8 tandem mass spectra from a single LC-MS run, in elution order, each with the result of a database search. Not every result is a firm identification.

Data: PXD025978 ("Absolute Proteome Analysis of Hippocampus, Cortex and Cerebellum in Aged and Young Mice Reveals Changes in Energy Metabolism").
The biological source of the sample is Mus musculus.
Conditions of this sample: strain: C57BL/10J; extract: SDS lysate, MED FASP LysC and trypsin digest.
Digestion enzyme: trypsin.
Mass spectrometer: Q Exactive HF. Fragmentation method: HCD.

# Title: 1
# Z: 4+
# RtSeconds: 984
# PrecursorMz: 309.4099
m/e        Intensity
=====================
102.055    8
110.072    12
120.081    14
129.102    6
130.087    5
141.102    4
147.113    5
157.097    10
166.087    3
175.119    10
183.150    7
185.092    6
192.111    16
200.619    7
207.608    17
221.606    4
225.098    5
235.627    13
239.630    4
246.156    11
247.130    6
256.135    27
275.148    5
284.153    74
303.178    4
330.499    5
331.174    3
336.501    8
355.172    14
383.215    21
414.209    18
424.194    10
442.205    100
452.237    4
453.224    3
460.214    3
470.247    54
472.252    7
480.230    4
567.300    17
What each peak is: 110.07 [immonium H] | 336.50 [y8+++] | 102.06 [immonium E] | 129.10 [y1-H2O] | 147.11 [y1] | 130.09 [y1-NH3] | 480.23 [b8++]
Candidates: {"NLDRPHEPEK": 0.90}
Monoisotopic mass: 1233.6102 Da
Cleavages seen: 3 of 9

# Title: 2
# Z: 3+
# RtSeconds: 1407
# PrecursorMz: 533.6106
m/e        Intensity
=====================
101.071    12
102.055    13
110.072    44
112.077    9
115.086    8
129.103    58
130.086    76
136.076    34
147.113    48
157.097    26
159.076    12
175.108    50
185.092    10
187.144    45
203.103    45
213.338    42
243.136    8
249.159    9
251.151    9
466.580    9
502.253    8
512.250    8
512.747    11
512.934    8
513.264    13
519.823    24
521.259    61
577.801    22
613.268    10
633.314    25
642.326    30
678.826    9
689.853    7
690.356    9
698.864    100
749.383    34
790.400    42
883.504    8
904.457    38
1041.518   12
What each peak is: 698.86 [y11++] | 130.09 [y1-NH3] | 521.26 [y8++] | 129.10 [y1-H2O] | 175.11 [a2] | 147.11 [y1] | 203.10 [b2] | 110.07 [immonium H] | 790.40 [y6] | 904.46 [y7] | 749.38 [y12++] | 642.33 [y10++] | 633.31 [y10-H2O++] | 577.80 [y9++] | 102.06 [immonium E] | 101.07 [immonium Q] | 1041.52 [y8] | 512.75 [y8-NH3++] | 185.09 [b2-H2O] | 251.15 [IH internal] | 690.36 [y11-NH3++] | 512.25 [y8-H2O++] | 243.14 [LE internal] | 689.85 [y11-H2O++]
Candidates: {"TTLEIHNTEERQK": 0.99}
Monoisotopic mass: 1597.8060 Da
Cleavages seen: 8 of 12

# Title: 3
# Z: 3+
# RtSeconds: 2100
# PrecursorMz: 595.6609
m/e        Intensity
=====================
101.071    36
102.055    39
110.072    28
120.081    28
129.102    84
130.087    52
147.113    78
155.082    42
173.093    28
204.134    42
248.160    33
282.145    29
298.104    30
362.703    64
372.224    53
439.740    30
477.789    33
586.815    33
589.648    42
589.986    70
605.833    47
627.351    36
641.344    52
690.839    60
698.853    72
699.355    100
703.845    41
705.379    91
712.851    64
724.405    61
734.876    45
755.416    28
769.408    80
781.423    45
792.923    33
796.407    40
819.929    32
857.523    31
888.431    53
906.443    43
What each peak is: 705.38 [b13++] | 129.10 [y1-H2O] | 769.41 [b14++] | 147.11 [y1] | 589.99 [prec-NH3+++] | 641.34 [b12++] | 130.09 [y1-NH3] | 605.83 [b11++] | 589.65 [prec-H2O+++] | 102.06 [immonium E] | 101.07 [immonium Q] | 248.16 [y2] | 819.93 [b15++]
Candidates: {"GLVREAREGLEAQQTK": 0.90}
Monoisotopic mass: 1783.9541 Da
Cleavages seen: 5 of 15

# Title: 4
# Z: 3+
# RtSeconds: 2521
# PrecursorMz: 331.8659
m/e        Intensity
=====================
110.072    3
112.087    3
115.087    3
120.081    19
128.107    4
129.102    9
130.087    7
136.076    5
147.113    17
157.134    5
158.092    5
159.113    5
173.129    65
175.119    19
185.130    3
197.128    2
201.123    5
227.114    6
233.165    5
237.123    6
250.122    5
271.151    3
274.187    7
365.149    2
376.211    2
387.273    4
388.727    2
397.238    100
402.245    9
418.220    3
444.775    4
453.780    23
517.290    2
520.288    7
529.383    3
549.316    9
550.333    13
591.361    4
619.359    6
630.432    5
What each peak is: 397.24 [y6++] | 173.13 [a2] | 453.78 [y7++] | 175.12 [y1] | 550.33 [y4] | 274.19 [y2] | 520.29 [LSRY internal] | 158.09 [y1-NH3] | 136.08 [immonium Y] | 201.12 [b2] | 387.27 [y3] | 444.78 [y7-H2O++] | 112.09 [immonium R-NH3] | 388.73 [y6-NH3++]
Candidates: {"SLSRYLVR": 0.99}
Monoisotopic mass: 992.5767 Da
Cleavages seen: 6 of 7

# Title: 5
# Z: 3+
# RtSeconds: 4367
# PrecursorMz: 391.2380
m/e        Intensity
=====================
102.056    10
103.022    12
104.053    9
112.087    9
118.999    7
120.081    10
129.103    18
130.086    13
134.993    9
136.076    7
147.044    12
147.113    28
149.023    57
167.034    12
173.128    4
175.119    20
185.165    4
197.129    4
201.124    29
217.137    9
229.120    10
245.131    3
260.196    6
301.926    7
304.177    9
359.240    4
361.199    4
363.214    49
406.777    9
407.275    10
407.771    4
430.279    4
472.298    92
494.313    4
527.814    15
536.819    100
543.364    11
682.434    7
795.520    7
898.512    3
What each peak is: 536.82 [y9++] | 472.30 [y8++] | 201.12 [a2] | 175.12 [y1] | 527.81 [y9-H2O++] | 543.36 [y5] | 102.06 [immonium E] | 229.12 [b2] | 112.09 [immonium R-NH3] | 406.78 [y7++] | 217.14 [ML-CO internal] | 104.05 [immonium M] | 795.52 [y7-NH3] | 682.43 [y6-NH3] | 359.24 [y3] | 430.28 [y4] | 245.13 [ML internal]
Candidates: {"VEMLRLALAR": 0.99}
Monoisotopic mass: 1170.6907 Da
Cleavages seen: 7 of 9

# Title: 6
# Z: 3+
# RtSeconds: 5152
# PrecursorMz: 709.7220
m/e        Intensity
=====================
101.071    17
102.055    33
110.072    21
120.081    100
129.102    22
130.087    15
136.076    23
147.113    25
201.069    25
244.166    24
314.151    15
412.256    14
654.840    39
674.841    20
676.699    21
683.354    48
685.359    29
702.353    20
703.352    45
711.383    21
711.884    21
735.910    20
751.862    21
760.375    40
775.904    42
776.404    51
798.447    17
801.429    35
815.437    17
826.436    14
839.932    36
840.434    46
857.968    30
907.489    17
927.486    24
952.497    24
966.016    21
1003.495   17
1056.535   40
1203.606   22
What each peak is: 801.43 [y13++] | 102.06 [immonium E] | 857.97 [y14++] | 147.11 [y1] | 129.10 [y1-H2O] | 966.02 [y16++] | 676.70 [y17+++] | 735.91 [y12++] | 101.07 [immonium Q] | 130.09 [y1-NH3]
Candidates: {"VPCILMNNTQQLRVQLEK": 0.90}
Monoisotopic mass: 2126.1340 Da
Cleavages seen: 6 of 17

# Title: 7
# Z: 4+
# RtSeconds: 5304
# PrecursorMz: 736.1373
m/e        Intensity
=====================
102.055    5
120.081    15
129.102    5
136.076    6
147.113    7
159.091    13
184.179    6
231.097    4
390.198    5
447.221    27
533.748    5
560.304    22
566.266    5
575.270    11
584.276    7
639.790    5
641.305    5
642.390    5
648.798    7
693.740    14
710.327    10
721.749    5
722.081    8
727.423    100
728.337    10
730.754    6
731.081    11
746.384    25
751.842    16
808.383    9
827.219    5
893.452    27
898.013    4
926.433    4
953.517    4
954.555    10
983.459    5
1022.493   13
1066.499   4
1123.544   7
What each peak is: 751.84 [b15++] | 808.38 [b16++] | 147.11 [y1] | 102.06 [immonium E] | 129.10 [y1-H2O]
Candidates: {"NPPSARNGGHEADAQILELNQQLLDLK": 0.60}

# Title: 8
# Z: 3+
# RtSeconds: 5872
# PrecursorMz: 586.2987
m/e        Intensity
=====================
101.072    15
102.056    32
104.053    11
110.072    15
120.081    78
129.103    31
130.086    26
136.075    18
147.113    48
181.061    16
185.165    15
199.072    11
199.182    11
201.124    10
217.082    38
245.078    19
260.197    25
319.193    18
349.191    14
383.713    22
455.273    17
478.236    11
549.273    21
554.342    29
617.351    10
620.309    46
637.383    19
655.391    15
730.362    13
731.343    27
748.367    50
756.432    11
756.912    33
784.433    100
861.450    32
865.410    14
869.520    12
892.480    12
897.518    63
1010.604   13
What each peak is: 120.08 [immonium F] | 147.11 [y1] | 217.08 [a2] | 756.91 [y12++] | 102.06 [immonium E] | 129.10 [y1-H2O] | 130.09 [y1-NH3] | 260.20 [y2] | 245.08 [b2] | 136.08 [immonium Y] | 101.07 [immonium Q] | 865.41 [b7] | 892.48 [y7] | 617.35 [y5]
Candidates: {"DETYRSLFQDLELK": 0.90}
Monoisotopic mass: 1755.8679 Da
Cleavages seen: 5 of 13
Likely interfering peptide: RVAGAVTELIQAAEAMK [z=3] - 349.19 [y3] | 455.27 [b5] | 478.24 [y4] | 549.27 [y5] | 554.34 [b6] | 620.31 [y6] | 655.39 [b7] | 748.37 [y7] | 784.43 [b8] | 861.45 [y8] | 897.52 [b9] | 1010.60 [b10]